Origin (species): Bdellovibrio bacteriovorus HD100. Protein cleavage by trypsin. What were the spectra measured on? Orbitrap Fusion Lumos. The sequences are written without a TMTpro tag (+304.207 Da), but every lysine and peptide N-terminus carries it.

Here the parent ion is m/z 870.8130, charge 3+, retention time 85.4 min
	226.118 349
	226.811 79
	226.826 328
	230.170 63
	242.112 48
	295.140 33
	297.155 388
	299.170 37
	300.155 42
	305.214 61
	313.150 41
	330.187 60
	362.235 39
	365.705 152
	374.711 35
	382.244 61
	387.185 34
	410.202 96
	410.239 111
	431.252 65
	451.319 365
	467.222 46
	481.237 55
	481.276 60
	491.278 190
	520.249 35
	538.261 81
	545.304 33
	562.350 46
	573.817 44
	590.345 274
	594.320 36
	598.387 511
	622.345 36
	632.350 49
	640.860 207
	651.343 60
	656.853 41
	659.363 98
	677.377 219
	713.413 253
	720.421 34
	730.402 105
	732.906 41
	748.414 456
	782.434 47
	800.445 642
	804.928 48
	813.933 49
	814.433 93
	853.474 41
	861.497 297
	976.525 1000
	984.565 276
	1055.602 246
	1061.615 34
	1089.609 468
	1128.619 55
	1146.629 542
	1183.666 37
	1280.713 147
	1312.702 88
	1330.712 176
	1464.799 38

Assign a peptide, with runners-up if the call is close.
1. GEVSALDLGPSPQALASDFK, probability 99%

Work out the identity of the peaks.
451.319,y1
598.387,y2
713.413,y3
800.445,y4
984.565,y6
1055.602,y7
1183.666,y8
1280.713,y9
640.860,y9++
1464.799,y11
732.906,y11++
362.235,b1
491.278,b2
590.345,b3
677.377,b4
748.414,b5
861.497,b6
976.525,b7
1089.609,b8
1146.629,b9
1330.712,b11
782.434,y4-H2O
853.474,y5-H2O
632.350,y9-NH3++
659.363,b4-H2O
730.402,b5-H2O
1128.619,b9-H2O
1312.702,b11-H2O
562.350,a3
720.421,a5
1061.615,a8
226.118,int PQ
242.112,int GPS
295.140,int SPQ-H2O
297.155,int PQA
300.155,int ALD
313.150,int SPQ
387.185,int EVSA
410.202,int PSPQ
410.239,int PQAL
481.237,int PSPQA
481.276,int PQALA
594.320,int PSPQAL
305.214,whole tag

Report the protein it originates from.
tRNA N6-adenosine threonylcarbamoyltransferase (tsaD, Q6MQ48), residues 326 to 345.

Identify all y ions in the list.
y1, y2, y3, y4, y6, y7, y8, y9 and y11.